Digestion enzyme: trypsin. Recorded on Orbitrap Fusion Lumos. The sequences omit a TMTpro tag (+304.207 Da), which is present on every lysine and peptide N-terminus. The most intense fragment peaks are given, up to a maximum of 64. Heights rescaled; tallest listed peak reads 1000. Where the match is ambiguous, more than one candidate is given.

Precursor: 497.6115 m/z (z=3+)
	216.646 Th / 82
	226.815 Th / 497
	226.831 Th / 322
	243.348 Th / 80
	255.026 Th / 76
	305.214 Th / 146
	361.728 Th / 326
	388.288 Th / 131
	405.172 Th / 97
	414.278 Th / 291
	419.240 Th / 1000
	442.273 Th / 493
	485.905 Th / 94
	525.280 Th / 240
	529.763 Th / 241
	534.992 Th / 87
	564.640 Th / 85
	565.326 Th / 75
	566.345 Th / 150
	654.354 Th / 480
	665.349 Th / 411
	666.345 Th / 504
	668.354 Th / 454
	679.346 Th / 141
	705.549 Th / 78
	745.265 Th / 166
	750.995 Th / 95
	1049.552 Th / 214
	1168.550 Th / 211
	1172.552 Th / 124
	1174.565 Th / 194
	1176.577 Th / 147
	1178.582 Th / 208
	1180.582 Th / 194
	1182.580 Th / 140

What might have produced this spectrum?
#1 HPDDRDK [good]

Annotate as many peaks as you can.
305.21 [intact tag] | 361.73 [y(3)++] | 414.28 [a(1)] | 419.24 [y(4)++] | 442.27 [b(1)] | 525.28 [y(6)++] | 566.35 [y(2)] | 654.35 [b(3)] | 1049.55 [y(6)]

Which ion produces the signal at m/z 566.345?
The signal at m/z 566.345 is annotated y(2): the last 2 residues (DK), charge 1+.